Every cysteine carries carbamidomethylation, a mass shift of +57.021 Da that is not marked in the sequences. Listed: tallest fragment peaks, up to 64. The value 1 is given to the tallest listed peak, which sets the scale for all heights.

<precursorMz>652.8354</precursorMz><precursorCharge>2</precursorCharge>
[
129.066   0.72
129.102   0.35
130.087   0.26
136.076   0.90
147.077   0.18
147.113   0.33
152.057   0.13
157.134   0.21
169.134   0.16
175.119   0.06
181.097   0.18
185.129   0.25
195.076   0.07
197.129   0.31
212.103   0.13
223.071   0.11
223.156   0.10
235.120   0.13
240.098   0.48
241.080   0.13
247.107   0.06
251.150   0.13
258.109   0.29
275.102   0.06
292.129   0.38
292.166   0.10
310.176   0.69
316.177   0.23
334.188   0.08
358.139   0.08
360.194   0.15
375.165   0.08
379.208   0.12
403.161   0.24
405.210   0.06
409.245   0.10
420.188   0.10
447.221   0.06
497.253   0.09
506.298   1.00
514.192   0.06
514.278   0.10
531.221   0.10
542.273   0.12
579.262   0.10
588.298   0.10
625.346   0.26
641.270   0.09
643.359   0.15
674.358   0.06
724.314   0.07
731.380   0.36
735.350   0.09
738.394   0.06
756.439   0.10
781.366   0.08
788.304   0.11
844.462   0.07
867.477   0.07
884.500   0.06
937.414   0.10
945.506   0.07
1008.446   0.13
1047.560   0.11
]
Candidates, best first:
1. EQYQLHPVYK	near certain, 99%
Chemical formula: C61H89N15O17; Explained intensity: 63%; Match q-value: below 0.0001; From protein: Carbamoyl phosphate synthase large chain (carB, B4F2U1); Protein's organism: Proteus mirabilis; Neutral mass: 1303.656 Da
Peaks accounted for:
- 147.113: y(1)
- 310.176: y(2)
- 409.245: y(3)
- 506.298: y(4)
- 643.359: y(5)
- 756.439: y(6)
- 884.500: y(7)
- 1047.560: y(8)
- 258.109: b(2)
- 129.102: y(1)-H2O
- 130.087: y(1)-NH3
- 292.166: y(2)-H2O
- 867.477: y(7)-NH3
- 240.098: b(2)-H2O
- 241.080: b(2)-NH3
- 403.161: b(3)-H2O
- 531.221: b(4)-H2O
- 781.366: b(6)-H2O
- 169.134: int(PV-CO)
- 197.129: int(PV)
- 223.156: int(LH-CO)
- 235.120: int(HP)
- 251.150: int(LH)
- 292.129: int(QY)
- 334.188: int(HPV)
- 360.194: int(PVY)
- 379.208: int(QLH)
- 405.210: int(YQL)
- 420.188: int(QYQ)
- 497.253: int(HPVY)
- 542.273: int(YQLH)
- 136.076: imm(Y)
Probably mixed in: ALM(ox)HGDM(ox)PQTIGGGIGQSR/3 at m/z 653.31, with y(1) 175.119, b(2) 185.129, b(6) 641.270, y(7) 674.358, y(8) 731.380, b(7) 788.304, y(9) 844.462, y(10) 945.506

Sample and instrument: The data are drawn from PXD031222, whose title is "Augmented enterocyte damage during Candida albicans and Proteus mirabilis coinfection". Organisms in this study: Candida albicans and Proteus mirabilis HI4320. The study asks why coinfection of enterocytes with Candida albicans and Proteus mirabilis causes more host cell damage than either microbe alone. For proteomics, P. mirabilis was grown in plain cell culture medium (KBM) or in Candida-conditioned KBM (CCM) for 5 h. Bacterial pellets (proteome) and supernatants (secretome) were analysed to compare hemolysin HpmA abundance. Conditions of this sample: strain: HI4320; medium: KBM cell culture medium; treatment: none (unconditioned medium); time: 5 h. Protease for the digest: trypsin. MS/MS acquired on Q Exactive HF.